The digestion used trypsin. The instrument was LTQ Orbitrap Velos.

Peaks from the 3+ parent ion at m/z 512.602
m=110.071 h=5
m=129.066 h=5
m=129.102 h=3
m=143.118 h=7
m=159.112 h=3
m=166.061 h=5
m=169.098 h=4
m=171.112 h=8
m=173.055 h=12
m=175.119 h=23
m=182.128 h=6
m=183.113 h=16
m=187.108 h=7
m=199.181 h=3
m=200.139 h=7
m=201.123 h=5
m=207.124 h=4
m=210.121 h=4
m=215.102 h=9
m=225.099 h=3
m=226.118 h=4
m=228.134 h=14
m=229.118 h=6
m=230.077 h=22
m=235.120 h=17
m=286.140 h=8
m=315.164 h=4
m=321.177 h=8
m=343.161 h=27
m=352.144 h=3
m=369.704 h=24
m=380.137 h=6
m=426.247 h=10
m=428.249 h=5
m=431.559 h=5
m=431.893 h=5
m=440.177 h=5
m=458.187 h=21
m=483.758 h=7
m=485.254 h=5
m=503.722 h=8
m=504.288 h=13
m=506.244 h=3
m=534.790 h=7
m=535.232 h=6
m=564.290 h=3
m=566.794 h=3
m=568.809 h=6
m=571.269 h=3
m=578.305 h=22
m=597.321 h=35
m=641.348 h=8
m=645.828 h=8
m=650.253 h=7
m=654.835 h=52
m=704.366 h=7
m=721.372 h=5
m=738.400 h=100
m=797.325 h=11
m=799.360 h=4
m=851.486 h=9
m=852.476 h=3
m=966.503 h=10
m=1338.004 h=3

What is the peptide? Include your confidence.
GAVDGGLDIPHSNKR
Confidence in the match: 99%

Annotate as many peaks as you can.
y1 at 175.119, y4 at 504.288, y5 at 641.348, y5^2 at 321.177, y6 at 738.400, y6^2 at 369.704, y7 at 851.486, y7^2 at 426.247, y8 at 966.503, y8^2 at 483.758, y10^2 at 568.809, y11^2 at 597.321, y12^2 at 654.835, y13^2 at 704.366, b2 at 129.066, b3 at 228.134, b4 at 343.161, y6-NH3 at 721.372, y12-H2O^2 at 645.828, b3-H2O at 210.121, a3 at 200.139, a4 at 315.164, AV-CO internal at 143.118, AV internal at 171.112, DG internal at 173.055, VD-CO internal at 187.108, LD-CO internal at 201.123, PH-CO internal at 207.124, VD internal at 215.102, HS internal at 225.099, LD internal at 229.118, DGG internal at 230.077, PH internal at 235.120, AVD internal at 286.140, PHSNK internal at 564.290, imm(H) at 110.071

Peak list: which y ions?
y1, y4, y5, y6, y7, y8, y10, y11, y12 and y13.